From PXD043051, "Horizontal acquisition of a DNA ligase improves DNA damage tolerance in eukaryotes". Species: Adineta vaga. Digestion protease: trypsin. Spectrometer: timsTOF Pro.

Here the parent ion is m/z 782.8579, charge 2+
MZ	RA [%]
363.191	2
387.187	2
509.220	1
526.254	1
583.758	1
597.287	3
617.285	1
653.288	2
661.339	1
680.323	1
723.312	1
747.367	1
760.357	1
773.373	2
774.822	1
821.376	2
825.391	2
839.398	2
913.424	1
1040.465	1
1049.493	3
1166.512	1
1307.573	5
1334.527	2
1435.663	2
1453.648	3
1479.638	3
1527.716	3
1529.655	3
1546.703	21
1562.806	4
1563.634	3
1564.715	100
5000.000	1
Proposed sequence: EKEEHSIDAYESK (90%)
Elemental formula: C66H101N17O27
Error: -2.6 ppm
Cleavages seen: 9 of 12
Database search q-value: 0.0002
Observed mass: 1563.701 Da
Order not fixed by the main ion series: I7-D8, E11-K13
Explained peaks:
m/z 363.191: y3
m/z 526.254: y4
m/z 597.287: y5
m/z 825.391: y7
m/z 1049.493: y9
m/z 1307.573: y11
m/z 1435.663: y12
m/z 387.187: b3
m/z 653.288: b5
m/z 509.220: y4-NH3
m/z 1564.715: precursor